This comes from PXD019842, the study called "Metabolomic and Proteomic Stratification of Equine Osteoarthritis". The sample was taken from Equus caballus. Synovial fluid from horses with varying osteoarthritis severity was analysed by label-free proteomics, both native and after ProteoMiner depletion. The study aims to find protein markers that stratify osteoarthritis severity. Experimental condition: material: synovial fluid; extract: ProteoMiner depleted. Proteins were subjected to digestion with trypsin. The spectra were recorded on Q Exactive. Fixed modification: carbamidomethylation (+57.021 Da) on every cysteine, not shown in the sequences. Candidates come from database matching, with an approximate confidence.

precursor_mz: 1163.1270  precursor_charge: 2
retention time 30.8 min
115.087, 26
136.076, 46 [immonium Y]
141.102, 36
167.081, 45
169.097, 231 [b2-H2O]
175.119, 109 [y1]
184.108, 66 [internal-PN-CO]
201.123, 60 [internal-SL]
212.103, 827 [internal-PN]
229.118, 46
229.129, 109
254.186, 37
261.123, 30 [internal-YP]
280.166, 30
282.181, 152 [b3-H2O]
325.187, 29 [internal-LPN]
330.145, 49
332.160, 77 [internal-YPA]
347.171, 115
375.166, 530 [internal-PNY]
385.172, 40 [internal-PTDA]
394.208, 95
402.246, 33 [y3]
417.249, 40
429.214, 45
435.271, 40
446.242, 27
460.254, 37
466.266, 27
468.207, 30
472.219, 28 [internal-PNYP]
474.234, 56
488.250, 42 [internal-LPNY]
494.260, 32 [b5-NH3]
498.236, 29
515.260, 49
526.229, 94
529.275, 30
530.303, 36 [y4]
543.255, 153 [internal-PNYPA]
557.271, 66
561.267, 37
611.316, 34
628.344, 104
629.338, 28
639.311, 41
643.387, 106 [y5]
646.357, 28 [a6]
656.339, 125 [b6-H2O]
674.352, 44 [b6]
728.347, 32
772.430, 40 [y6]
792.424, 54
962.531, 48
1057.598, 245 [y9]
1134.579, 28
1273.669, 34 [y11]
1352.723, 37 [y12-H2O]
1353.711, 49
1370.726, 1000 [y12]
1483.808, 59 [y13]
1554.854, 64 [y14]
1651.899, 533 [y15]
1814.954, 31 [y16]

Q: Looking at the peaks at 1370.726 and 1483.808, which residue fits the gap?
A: The residue mass of leucine or isoleucine (L/I) is 113.084, which matches the gap of 113.082.

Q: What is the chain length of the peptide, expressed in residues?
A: The peptide is 21 residues long.

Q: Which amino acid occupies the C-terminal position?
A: Arginine, i.e. R.

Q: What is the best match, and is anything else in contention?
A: VSLPNYPAIPTDATLELQNLR 99%

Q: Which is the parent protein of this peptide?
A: Aggrecan core protein (ACAN, F7C3C6), residues 104 to 124.